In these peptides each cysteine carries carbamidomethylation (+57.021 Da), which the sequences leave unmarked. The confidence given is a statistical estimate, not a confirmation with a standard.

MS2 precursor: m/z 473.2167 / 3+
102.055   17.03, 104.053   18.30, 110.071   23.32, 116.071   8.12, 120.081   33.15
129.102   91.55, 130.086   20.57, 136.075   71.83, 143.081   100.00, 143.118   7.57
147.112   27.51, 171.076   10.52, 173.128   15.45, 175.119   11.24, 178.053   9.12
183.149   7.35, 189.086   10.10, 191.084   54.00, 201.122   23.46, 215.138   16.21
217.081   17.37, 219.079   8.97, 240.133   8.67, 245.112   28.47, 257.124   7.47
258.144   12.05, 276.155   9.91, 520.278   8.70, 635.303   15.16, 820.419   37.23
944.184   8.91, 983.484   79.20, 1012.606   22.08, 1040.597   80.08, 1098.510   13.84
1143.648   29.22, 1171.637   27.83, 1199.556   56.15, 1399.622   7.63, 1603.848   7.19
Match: SMTDYGKDLMEK
Assignment confidence: firm
Also possible: n/a
Mods: none; Elemental formula: C59H96N14O22S2; Share of listed intensity explained: 54%; Bonds covered: 8 of 11; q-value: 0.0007; Protein: Apolipoprotein A-II (Apoa2, P09813); Organism: Mus musculus; Neutral mass: 1416.628 Da
Ions assigned: y1 +K = 147.112; y2 +E = 276.155; y4 +LM = 520.278; y5 +D = 635.303; y7 +GK = 820.419; y8 +Y = 983.484; y9 +D = 1098.510; y10 +T = 1199.556; b2 +SM = 219.079; y1-H2O = 129.102; y1-NH3 = 130.086; y2-H2O = 258.144; a2 = 191.084; internal-TD-CO = 189.086; internal-TD = 217.081; immonium E = 102.055; immonium M = 104.053; immonium Y = 136.075

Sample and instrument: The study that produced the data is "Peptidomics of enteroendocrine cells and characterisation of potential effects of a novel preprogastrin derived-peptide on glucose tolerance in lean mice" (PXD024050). The sample material stems from Mus musculus. The peptides were not produced by a protease digestion step. Instrument of acquisition: Q Exactive.